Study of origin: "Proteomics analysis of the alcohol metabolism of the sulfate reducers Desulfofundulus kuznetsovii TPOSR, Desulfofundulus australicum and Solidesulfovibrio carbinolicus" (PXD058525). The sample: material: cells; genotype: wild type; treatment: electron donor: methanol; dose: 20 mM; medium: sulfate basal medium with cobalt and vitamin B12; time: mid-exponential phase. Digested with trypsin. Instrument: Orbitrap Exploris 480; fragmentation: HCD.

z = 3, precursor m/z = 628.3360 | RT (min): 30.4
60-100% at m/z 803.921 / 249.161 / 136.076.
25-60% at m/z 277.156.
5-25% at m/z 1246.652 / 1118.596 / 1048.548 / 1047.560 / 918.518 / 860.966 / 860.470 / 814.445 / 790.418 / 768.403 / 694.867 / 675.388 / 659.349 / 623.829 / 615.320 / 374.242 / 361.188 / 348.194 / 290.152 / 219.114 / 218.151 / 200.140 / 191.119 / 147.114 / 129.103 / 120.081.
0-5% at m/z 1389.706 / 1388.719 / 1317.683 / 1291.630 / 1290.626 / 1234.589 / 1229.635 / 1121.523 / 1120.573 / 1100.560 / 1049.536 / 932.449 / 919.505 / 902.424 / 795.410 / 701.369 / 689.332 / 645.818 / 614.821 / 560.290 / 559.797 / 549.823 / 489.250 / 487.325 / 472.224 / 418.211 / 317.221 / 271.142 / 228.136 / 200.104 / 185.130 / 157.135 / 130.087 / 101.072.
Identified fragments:
y1 +K	147.114
y2 +A	218.151
y3 +V	317.221
y4 +G	374.242
y5 +I	487.325
y7 +GM	675.388
y8 +D	790.418
y9 +K	918.518
y10 +E	1047.560
y11 +A	1118.596
y11++	559.797
y12 +Q	1246.652
y12++	623.829
y13 +A	1317.683
y13++	659.349
y14 +A	1388.719
y14++	694.867
y15++ +F	768.403
y16++ +A	803.921
y17++ +L	860.470
b2 +YL	277.156
b3 +A	348.194
y1-H2O	129.103
y1-NH3	130.087
y2-H2O	200.140
y12-NH3	1229.635
y12-H2O++	614.821
y12-NH3++	615.320
y16-NH3++	795.410
a2	249.161
LA-CO internal	157.135
LA internal	185.130
AF-CO internal	191.119
AQ internal	200.104
AF internal	219.114
GVA internal	228.136
AAQ internal	271.142
AFA internal	290.152
AFAA internal	361.188
FAAQ internal	418.211
Q immonium	101.072
F immonium	120.081
Y immonium	136.076
y17++ iso1	860.966
Leading candidate: YLAFAAQAEKDGMIGVAK - 0.99
PTMs: none
Chemical formula: C85H135N21O25S
Calculated monoisotopic mass: 1881.9659 Da
Mass error: +10.8 ppm
Explained intensity: 91%
Backbone bonds with an ion: 16 of 17
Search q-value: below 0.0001